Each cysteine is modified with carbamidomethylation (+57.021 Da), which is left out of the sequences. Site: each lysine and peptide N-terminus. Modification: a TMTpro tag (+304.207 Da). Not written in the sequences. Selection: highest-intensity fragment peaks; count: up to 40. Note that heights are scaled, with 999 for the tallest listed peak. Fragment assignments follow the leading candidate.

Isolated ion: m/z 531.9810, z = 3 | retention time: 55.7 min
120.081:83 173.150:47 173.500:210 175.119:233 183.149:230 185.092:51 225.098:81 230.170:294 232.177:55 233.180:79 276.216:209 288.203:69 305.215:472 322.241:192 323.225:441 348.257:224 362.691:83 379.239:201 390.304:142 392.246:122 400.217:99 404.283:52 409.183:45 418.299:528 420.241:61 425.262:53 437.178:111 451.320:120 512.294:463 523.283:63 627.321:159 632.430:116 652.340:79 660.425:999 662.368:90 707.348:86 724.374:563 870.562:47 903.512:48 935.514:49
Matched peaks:
175.119 → y1
225.098 → internal SH
288.203 → y2
305.215 → intact tag
362.691 → y6²⁺
390.304 → a1
418.299 → b1
425.262 → y3
437.178 → internal PDSH
512.294 → y4
627.321 → y5
632.430 → a3
660.425 → b3
707.348 → y6-NH3
724.374 → y6
870.562 → b5
Rank 1: LIEPIPDSHIR
Estimated confidence: 99%
Modifications: only the fixed ones | Monoisotopic mass: 1592.9211 Da | Bonds covered: 8 of 10 | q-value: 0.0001 | Taxon: Rattus norvegicus | Observed mass: 1592.921 Da | Residues the ladder does not order: I2-E3, P4-I5

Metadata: Taxonomy: Rattus norvegicus. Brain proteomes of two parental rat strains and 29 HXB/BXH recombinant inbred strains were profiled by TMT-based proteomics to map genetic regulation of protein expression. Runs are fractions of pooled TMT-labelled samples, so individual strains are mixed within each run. Sample details: material: whole brain. Digestion protease: trypsin. Instrument = Orbitrap Fusion; fragmentation = HCD.